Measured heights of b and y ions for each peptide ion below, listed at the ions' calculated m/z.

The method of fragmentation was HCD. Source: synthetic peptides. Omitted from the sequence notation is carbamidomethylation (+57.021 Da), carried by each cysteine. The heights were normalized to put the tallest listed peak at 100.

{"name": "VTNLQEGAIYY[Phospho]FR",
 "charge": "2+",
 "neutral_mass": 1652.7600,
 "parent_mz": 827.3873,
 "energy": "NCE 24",
 "m_z": [175.119, 201.123, 315.166, 322.187, 428.250, 556.309, 565.217, 613.766, 670.308, 685.352, 727.329, 728.280, 742.373, 777.853, 813.410, 841.364, 912.402, 926.494, 969.423, 1089.557, 1098.466, 1226.524, 1332.587, 1339.608, 1453.651],
 "abundance": [6, 7, 42, 18, 37, 22, 32, 9, 9, 23, 21, 74, 5, 12, 15, 52, 21, 11, 100, 4, 59, 16, 3, 14, 5],
 "label": ["y1", "b2", "b3", "y2", "b4", "b5", "y3", "y9++", "y10++", "b6", "y11++", "y4", "b7", "y12++", "b8", "y5", "y6", "b9", "y7", "b10", "y8", "y9", "b11", "y10", "y11"]}

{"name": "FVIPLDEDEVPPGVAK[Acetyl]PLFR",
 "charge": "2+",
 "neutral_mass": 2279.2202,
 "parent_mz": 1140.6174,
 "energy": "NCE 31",
 "m_z": [175.119, 247.144, 360.228, 457.281, 532.324, 562.335, 702.430, 773.467, 929.557, 1026.609, 1058.504, 1123.662, 1222.731, 1351.773, 1466.800, 1595.843, 1710.870, 1921.007],
 "abundance": [2, 14, 1, 2, 10, 8, 3, 4, 3, 8, 1, 100, 5, 3, 3, 2, 2, 3],
 "label": ["y1", "b2", "b3", "b4", "y4", "y10++", "y5", "y6", "y8", "y9", "b9", "y10", "y11", "y12", "y13", "y14", "y15", "y17"]}

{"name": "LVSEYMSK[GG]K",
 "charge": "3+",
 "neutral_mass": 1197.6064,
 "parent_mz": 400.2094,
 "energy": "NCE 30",
 "m_z": [147.113, 213.160, 300.192, 304.165, 385.697, 389.251, 429.234, 476.283, 592.298, 607.323, 770.387, 899.429, 986.461],
 "abundance": [17, 35, 7, 1, 7, 30, 7, 100, 2, 60, 69, 10, 12],
 "label": ["y1", "b2", "b3", "y4++", "y5++", "y2", "b4", "y3", "b5", "y4", "y5", "y6", "y7"]}

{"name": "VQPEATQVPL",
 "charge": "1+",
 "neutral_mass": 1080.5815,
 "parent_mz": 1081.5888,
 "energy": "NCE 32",
 "m_z": [228.134, 229.155, 454.230, 525.267, 626.314, 754.373, 853.441, 854.462],
 "abundance": [21, 15, 6, 9, 100, 33, 41, 4],
 "label": ["b2", "y2", "b4", "b5", "b6", "b7", "b8", "y8"]}

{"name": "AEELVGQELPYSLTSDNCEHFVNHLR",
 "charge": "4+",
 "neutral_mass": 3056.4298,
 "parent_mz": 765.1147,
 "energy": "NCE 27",
 "m_z": [175.119, 201.087, 288.203, 330.130, 425.262, 443.214, 461.754, 509.897, 539.305, 542.282, 543.579, 581.274, 599.304, 606.291, 663.312, 696.990, 720.826, 727.362, 734.685, 764.341, 785.442, 814.865, 839.392, 856.405, 871.407, 872.415, 914.923, 922.501, 969.489, 996.455, 1044.981, 1051.543, 1066.542, 1101.523, 1166.045, 1229.605, 1258.585, 1260.073, 1316.637, 1325.617],
 "abundance": [3, 20, 2, 23, 2, 25, 2, 1, 5, 20, 2, 1, 3, 2, 8, 44, 10, 5, 7, 37, 5, 56, 4, 24, 19, 12, 44, 3, 16, 17, 100, 2, 2, 6, 4, 1, 3, 2, 2, 2],
 "label": ["y1", "b2", "y2", "b3", "y3", "b4", "y7++", "y12+++", "y4", "b5", "y13+++", "y14+++", "b6", "y9++", "y10++", "y17+++", "y11++", "b7", "y18+++", "y12++", "y6", "y13++", "y21+++", "b8", "y14++", "y22+++", "y15++", "y7", "b9", "y16++", "y17++", "y8", "b10", "y18++", "y19++", "b11", "y21++", "b22++", "b12", "y10"]}

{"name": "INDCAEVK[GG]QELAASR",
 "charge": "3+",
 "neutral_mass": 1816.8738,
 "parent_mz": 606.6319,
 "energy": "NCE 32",
 "m_z": [175.119, 228.134, 262.151, 333.188, 343.161, 404.225, 508.778, 517.309, 558.312, 574.229, 646.352, 658.352, 703.272, 738.367, 774.410, 795.881, 802.340, 852.902, 1016.548, 1115.617, 1244.659, 1315.696],
 "abundance": [21, 27, 19, 43, 18, 80, 21, 76, 11, 4, 85, 5, 8, 11, 100, 19, 7, 11, 53, 23, 17, 9],
 "label": ["y1", "b2", "y2", "y3", "b3", "y4", "y8++", "y5", "y9++", "b5", "y6", "y11++", "b6", "y12++", "y7", "y13++", "b7", "y14++", "y8", "y9", "y10", "y11"]}

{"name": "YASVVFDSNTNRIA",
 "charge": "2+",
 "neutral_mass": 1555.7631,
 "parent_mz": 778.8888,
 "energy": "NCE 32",
 "m_z": [203.139, 235.108, 322.140, 359.240, 421.208, 473.283, 520.277, 574.331, 688.374, 775.406, 890.433, 1037.501, 1136.569, 1235.638, 1322.670, 1393.707],
 "abundance": [2, 41, 36, 2, 12, 6, 3, 6, 7, 54, 44, 100, 75, 13, 21, 2],
 "label": ["y2", "b2", "b3", "y3", "b4", "y4", "b5", "y5", "y6", "y7", "y8", "y9", "y10", "y11", "y12", "y13"]}

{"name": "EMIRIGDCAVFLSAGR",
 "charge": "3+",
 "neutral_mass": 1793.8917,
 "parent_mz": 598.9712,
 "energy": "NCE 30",
 "m_z": [175.119, 232.140, 252.150, 261.090, 303.178, 325.685, 390.210, 488.223, 503.294, 523.742, 530.276, 573.276, 633.319, 643.360, 650.362, 711.370, 749.430, 767.912, 815.408, 820.468, 833.432, 975.439, 1046.476, 1145.544, 1292.613],
 "abundance": [5, 4, 1, 1, 8, 3, 60, 5, 51, 8, 2, 5, 3, 2, 100, 4, 21, 11, 9, 5, 4, 5, 30, 16, 4],
 "label": ["y1", "y2", "y5++", "b2", "y3", "y6++", "y4", "b8++", "y5", "b9++", "b4", "b10++", "y12++", "b5", "y6", "y13++", "y7", "y14++", "b7", "y8", "y15++", "b8", "b9", "b10", "b11"]}

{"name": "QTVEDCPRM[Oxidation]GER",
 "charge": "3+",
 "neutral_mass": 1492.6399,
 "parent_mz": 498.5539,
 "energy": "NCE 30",
 "m_z": [175.119, 230.114, 361.183, 381.190, 461.205, 518.719, 583.240, 632.774, 683.298],
 "abundance": [9, 5, 2, 11, 42, 55, 100, 59, 17],
 "label": ["y1", "b2", "y3", "y6++", "y7++", "y8++", "y9++", "y10++", "y11++"]}

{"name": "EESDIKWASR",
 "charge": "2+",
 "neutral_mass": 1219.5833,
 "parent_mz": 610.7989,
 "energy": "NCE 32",
 "m_z": [175.119, 259.092, 262.151, 324.185, 333.188, 380.727, 461.151, 481.756, 519.267, 546.278, 574.235, 647.362, 760.446, 875.473, 888.410, 962.505],
 "abundance": [13, 16, 11, 13, 36, 26, 20, 45, 100, 17, 6, 86, 35, 20, 4, 49],
 "label": ["y1", "b2", "y2", "y5++", "y3", "y6++", "b4", "y8++", "y4", "y9++", "b5", "y5", "y6", "y7", "b7", "y8"]}

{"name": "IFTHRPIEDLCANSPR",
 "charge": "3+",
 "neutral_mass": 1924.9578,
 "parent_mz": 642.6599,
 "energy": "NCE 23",
 "m_z": [175.119, 261.160, 272.172, 352.661, 359.204, 362.207, 409.203, 433.256, 473.247, 497.777, 499.266, 544.284, 555.291, 611.833, 636.306, 655.367, 691.848, 704.314, 714.357, 727.366, 782.886, 784.388, 817.398, 827.904, 833.410, 906.944, 994.547, 1061.468, 1109.574, 1222.658],
 "abundance": [1, 17, 2, 8, 3, 5, 2, 4, 8, 5, 3, 15, 21, 19, 14, 4, 13, 21, 13, 6, 28, 3, 10, 3, 100, 18, 1, 2, 2, 2],
 "label": ["y1", "b2", "y2", "y6++", "y3", "b3", "y7++", "b7++", "y4", "b8++", "b4", "y5", "b9++", "b10++", "y11++", "b5", "b11++", "y6", "y12++", "b12++", "y13++", "b13++", "y7", "b14++", "y14++", "y15++", "b8", "y9", "b9", "b10"]}

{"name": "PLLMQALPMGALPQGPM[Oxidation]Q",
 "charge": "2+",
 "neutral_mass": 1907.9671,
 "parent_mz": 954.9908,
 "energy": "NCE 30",
 "m_z": [147.076, 211.144, 294.112, 324.228, 391.165, 448.186, 455.269, 576.245, 583.327, 654.364, 673.297, 767.448, 786.381, 857.419, 864.501, 914.440, 995.542, 1052.563, 1123.600, 1142.533, 1236.684],
 "abundance": [2, 8, 7, 13, 30, 36, 6, 3, 13, 35, 100, 29, 10, 1, 2, 2, 2, 2, 8, 13, 7],
 "label": ["y1", "b2", "y2", "b3", "y3", "y4", "b4", "y5", "b5", "b6", "y6", "b7", "y7", "y8", "b8", "y9", "b9", "b10", "b11", "y11", "b12"]}